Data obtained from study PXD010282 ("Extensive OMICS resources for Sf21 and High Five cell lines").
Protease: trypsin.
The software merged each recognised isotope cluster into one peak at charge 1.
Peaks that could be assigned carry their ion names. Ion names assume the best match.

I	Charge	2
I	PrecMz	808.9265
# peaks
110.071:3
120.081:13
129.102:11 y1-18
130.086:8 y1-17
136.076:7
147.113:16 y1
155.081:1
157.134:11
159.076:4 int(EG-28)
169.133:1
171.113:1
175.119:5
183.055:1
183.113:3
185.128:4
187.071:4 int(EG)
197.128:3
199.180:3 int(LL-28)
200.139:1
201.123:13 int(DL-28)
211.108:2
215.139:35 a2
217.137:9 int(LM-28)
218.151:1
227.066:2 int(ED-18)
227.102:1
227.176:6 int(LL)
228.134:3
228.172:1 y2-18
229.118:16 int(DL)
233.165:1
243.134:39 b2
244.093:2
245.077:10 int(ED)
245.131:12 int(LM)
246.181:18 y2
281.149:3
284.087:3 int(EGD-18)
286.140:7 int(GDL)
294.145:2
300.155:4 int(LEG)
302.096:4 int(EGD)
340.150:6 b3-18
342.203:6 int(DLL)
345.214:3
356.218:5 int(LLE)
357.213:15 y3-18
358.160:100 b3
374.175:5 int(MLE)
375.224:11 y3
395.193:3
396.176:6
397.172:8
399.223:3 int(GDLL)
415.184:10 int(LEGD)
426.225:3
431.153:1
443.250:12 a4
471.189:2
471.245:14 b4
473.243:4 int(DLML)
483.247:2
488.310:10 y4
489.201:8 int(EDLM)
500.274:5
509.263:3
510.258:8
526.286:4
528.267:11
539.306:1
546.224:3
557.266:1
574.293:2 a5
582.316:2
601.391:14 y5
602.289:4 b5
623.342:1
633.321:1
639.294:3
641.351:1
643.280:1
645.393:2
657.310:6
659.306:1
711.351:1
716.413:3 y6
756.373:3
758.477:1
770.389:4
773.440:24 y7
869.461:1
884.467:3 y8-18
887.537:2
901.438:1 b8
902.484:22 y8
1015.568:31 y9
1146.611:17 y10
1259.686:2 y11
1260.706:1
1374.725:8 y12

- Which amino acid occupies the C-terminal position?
  That is lysine (K).

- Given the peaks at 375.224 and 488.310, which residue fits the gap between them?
  The step is 113.086; leucine or isoleucine (L/I) has residue mass 113.084 and matches it.

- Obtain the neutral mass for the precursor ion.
  Result 1615.838 Da; calc: (m/z − 1.00728) × 2.

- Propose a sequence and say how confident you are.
  * LEDLMLEGDLLEVK (prob. 99%)

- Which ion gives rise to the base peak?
  It is b3 at m/z 358.160: the first 3 residues (LED), charge 1+.

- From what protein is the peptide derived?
  [histone H3]-trimethyl-L-lysine(4) demethylase (SFRICE_002305, A0A2H1W9J5, Spodoptera frugiperda), residues 1384 to 1397; it is shared, with other genes numbering 1.